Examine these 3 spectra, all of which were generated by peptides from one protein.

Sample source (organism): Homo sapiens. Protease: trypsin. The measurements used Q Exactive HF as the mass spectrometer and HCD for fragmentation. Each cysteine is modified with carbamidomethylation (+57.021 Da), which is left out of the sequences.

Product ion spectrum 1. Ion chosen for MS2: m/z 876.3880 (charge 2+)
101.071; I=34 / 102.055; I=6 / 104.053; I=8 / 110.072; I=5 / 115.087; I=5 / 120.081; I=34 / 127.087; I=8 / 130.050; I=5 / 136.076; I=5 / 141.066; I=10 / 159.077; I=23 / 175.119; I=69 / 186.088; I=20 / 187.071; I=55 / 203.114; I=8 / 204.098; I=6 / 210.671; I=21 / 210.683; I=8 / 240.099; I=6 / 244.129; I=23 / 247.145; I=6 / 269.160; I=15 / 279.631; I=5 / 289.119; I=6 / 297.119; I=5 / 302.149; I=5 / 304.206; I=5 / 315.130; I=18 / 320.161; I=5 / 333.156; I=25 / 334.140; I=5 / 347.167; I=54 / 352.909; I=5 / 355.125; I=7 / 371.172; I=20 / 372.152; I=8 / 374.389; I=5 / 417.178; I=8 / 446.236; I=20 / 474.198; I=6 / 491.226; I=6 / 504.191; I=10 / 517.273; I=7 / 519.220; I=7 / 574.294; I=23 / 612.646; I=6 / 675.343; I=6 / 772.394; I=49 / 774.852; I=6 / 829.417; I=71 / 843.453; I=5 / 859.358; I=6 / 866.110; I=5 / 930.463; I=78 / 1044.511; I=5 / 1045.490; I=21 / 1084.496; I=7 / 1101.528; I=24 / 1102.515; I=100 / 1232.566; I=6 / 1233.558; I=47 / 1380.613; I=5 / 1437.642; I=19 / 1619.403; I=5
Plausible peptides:
1. GEQGFMGN[Deamidated]TGPTGAVGDR	99%
Peaks accounted for: {"175.119": "y1", "347.167": "y3", "446.236": "y4", "517.273": "y5", "574.294": "y6", "675.343": "y7", "772.394": "y8", "829.417": "y9", "930.463": "y10", "1045.490": "y11", "1102.515": "y12", "1233.558": "y13", "1380.613": "y14", "1437.642": "y15", "187.071": "b2", "315.130": "b3", "372.152": "b4", "519.220": "b5", "1084.496": "y12-18", "297.119": "b3-18", "355.125": "b4-17", "159.077": "a2", "491.226": "a5", "186.088": "QG internal", "333.156": "QGF internal", "101.071": "imm Q", "102.055": "imm E", "104.053": "imm M", "120.081": "imm F"}

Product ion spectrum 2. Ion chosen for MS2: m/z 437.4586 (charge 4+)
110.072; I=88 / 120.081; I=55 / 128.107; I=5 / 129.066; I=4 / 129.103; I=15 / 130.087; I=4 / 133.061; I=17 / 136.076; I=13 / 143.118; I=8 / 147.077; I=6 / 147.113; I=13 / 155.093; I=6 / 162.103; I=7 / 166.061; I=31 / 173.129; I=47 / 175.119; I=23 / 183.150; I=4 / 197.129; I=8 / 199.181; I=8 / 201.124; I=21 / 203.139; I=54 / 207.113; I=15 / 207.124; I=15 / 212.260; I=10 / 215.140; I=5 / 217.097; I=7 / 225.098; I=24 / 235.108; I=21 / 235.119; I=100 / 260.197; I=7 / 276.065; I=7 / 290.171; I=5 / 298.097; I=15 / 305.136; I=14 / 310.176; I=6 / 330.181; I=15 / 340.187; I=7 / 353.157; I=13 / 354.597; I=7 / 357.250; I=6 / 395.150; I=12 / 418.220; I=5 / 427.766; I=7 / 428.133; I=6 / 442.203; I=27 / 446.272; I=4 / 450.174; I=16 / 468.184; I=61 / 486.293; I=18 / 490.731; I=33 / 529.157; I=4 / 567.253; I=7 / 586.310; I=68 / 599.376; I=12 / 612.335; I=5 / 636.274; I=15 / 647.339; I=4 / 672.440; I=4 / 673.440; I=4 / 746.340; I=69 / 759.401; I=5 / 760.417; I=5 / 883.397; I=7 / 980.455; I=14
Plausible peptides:
1. HSQDVSIPHCPAGWR	99%
Peaks accounted for: {"175.119": "y1", "418.220": "y3", "586.310": "y5", "746.340": "y6", "883.397": "y7", "442.203": "y7^2", "980.455": "y8", "490.731": "y8^2", "225.098": "b2", "353.157": "b3", "468.184": "b4", "567.253": "b5", "450.174": "b4-18", "636.274": "b6-18", "129.066": "AG internal", "173.129": "SI-28 internal", "201.124": "SI internal", "207.124": "PH-28 internal", "235.119": "PH internal", "298.097": "HC internal", "395.150": "PHC internal", "110.072": "imm H"}

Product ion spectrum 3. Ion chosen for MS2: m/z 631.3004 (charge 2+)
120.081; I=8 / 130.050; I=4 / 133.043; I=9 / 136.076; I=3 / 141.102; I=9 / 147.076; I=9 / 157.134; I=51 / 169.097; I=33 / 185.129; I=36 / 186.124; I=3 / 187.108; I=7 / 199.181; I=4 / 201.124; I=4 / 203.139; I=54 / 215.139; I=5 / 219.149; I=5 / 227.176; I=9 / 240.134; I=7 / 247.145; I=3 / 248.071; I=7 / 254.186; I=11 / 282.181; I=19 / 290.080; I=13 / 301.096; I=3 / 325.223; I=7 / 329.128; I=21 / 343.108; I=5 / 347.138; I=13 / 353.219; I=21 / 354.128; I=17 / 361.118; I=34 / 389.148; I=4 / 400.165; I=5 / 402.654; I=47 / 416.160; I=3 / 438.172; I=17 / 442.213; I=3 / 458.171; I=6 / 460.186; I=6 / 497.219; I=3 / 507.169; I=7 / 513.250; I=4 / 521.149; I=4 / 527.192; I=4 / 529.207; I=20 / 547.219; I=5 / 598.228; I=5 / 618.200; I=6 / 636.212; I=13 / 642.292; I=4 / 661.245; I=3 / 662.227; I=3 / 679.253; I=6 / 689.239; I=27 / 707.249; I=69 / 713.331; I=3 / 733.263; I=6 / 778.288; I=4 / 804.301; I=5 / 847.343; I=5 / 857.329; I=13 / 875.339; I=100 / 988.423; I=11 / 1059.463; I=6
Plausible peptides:
1. CSVCEAPAIAIA	99%
Peaks accounted for: {"203.139": "y2", "248.071": "b2", "347.138": "b3", "507.169": "b4", "636.212": "b5", "707.249": "b6", "804.301": "b7", "875.339": "b8", "988.423": "b9", "1059.463": "b10", "185.129": "y2-18", "329.128": "b3-18", "618.200": "b5-18", "689.239": "b6-18", "857.329": "b8-18", "133.043": "a1", "679.253": "a6", "847.343": "a8", "141.102": "AP-28 internal", "169.097": "AP internal", "187.108": "SV internal", "240.134": "APA internal", "282.181": "PAI internal", "290.080": "CE internal", "343.108": "CEA-18 internal", "353.219": "APAI internal", "361.118": "CEA internal", "389.148": "VCE internal", "458.171": "CEAP internal", "460.186": "VCEA internal"}

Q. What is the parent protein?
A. Collagen alpha-2(IV) chain (COL4A2, P08572).